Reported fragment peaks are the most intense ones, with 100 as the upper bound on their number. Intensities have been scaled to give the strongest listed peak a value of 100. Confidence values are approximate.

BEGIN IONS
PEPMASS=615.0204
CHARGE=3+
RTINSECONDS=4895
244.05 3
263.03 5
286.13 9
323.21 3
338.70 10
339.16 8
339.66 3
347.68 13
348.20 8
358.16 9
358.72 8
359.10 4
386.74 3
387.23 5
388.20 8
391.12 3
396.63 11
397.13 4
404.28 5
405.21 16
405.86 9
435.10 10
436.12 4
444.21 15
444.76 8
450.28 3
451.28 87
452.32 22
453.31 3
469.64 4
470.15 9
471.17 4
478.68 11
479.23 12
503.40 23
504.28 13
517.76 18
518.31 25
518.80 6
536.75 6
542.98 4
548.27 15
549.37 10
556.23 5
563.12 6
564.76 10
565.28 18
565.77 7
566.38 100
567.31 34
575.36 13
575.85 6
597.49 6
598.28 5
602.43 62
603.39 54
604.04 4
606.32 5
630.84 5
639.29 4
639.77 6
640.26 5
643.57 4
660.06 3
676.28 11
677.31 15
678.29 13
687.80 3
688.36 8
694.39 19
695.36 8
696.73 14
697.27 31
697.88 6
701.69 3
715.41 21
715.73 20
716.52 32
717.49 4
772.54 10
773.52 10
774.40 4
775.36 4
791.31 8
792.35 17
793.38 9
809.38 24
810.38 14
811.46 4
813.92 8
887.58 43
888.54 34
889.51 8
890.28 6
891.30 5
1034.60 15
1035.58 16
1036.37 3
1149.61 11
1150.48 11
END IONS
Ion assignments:
| m/z | ion |
|---|---|
| 451.28 | y1 |
| 566.38 | y2 |
| 694.39 | y3 |
| 347.68 | y3^2 |
| 809.38 | y4 |
| 405.21 | y4^2 |
| 479.23 | y5^2 |
| 564.76 | y7^2 |
| 404.28 | b1 |
| 503.40 | b2 |
| 602.43 | b3 |
| 715.41 | b4 |
| 772.54 | b5 |
| 386.74 | b5^2 |
| 887.58 | b6 |
| 444.21 | b6^2 |
| 1034.60 | b7 |
| 518.31 | b7^2 |
| 1149.61 | b8 |
| 575.36 | b8^2 |
| 697.27 | b10^2 |
| 452.32 | y1 isotope |
| 567.31 | y2 isotope |
| 695.36 | y3 isotope |
| 810.38 | y4 isotope |
Leading candidate: (tmtpro)-VVVLGDFDQDK(tmtpro), probability 99%
Modified residues: a TMTpro tag on the N-terminus and a TMTpro tag on K11
Molecular formula: C71[13C]14H137N15[15N]4O25
Error: +0.5 ppm
Cleavages seen: 10 of 10
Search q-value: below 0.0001
From protein: Choice-of-anchor A family protein (KY5_0764, A0A291Q2F1)
Species: Streptomyces formicae
Measured neutral mass: 1842.039 Da

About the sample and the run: The sample originates from Streptomyces formicae. Recorded for this sample: material: whole-cell biomass; medium: SFM agar; time: 5 days growth. Proteins were subjected to digestion with trypsin. The instrument was Orbitrap Eclipse, and the fragmentation method was CID. Fragment tolerance: 0.5 m/z.